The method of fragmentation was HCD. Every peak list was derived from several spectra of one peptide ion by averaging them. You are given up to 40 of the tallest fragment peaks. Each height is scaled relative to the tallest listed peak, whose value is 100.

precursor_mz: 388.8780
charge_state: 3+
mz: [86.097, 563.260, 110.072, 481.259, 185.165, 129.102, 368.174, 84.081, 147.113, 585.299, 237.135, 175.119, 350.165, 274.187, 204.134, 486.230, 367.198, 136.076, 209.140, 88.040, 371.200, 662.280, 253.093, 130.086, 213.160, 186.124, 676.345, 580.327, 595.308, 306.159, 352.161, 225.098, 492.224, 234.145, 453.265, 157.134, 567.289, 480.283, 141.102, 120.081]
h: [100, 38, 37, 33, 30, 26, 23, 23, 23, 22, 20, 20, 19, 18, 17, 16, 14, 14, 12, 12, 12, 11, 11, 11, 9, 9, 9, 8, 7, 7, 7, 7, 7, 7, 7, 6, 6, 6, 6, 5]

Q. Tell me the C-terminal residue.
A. Lysine (K).

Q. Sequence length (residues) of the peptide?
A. It has 10 residues.

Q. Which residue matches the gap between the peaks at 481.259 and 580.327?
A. Delta = 99.068; match: valine (V) (residue mass 99.068).

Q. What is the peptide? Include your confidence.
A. HVMLVVDHSK
Confidence: high, 99%

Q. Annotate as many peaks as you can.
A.
84.081: imm(K-17)
86.097: imm(L/I)
88.040: imm(D)
110.072: imm(H)
129.102: y1-18
130.086: y1-17
147.113: y1
185.165: int. LV-28
209.140: a2
213.160: int. LV
225.098: int. HS
234.145: y2
237.135: b2
253.093: int. DH
350.165: b3-18
352.161: int. VDH
368.174: b3
371.200: y3
453.265: a4
481.259: b4
486.230: y4
567.289: y5-18
580.327: b5
585.299: y5

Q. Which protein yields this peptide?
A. Glycerol-3-phosphate regulon repressor (glpR, P0ACL0), residues 201 to 210.

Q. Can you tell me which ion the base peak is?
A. The ion observed at m/z 86.097 is imm(L/I). It represents the immonium ion of leucine or isoleucine.

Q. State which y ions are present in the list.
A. y1, y2, y3, y4 and y5.